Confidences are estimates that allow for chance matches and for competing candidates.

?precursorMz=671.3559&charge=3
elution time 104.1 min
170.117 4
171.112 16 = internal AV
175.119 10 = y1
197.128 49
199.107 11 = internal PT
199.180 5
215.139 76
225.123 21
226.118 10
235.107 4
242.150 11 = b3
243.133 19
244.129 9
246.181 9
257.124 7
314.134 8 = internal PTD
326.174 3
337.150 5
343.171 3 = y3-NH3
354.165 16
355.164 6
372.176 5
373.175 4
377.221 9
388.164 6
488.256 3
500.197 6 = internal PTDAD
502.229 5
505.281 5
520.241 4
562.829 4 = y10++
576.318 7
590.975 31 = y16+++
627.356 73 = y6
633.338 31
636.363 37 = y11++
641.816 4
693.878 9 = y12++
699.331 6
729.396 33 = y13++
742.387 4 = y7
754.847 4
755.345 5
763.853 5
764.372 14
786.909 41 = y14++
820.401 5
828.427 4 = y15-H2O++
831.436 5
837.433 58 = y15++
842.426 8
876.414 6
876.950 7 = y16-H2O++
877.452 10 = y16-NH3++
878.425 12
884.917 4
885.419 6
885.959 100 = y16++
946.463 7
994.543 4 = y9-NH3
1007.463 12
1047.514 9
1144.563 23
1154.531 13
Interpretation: GALPTDADFLLRDPAVNAR, high, 99%
Mods: none
Formula: C88H142N26O28
Precursor mass error: -1.4 ppm
Bond coverage: 10 of 18
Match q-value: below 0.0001
Protein match: Isoleucine--tRNA ligase (ileS, Q5LNR7)
Position in protein: 520-538
Precursor neutral mass: 2011.046 Da
Order not shown by the fragments: G1-L3, L10-R12, P14-A18
Probably mixed in: EIELEDKFENMGAQMVK, 3+, precursor 670.99. Ions: b2 243.133, y2 246.181, b3 372.176, y3 377.221, y4 505.281, y5 576.318, y6 633.338, y8 878.425, y9 1007.463, y10 1154.531

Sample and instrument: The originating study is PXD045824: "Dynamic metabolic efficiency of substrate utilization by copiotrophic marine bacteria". The study covers Alteromonas macleodii and Ruegeria pomeroyi DSS-3. Conditions of this sample: strain: DSS-3; material: cells; medium: acetate. The peptides come from proteins digested with trypsin. The spectra were recorded on Orbitrap Fusion.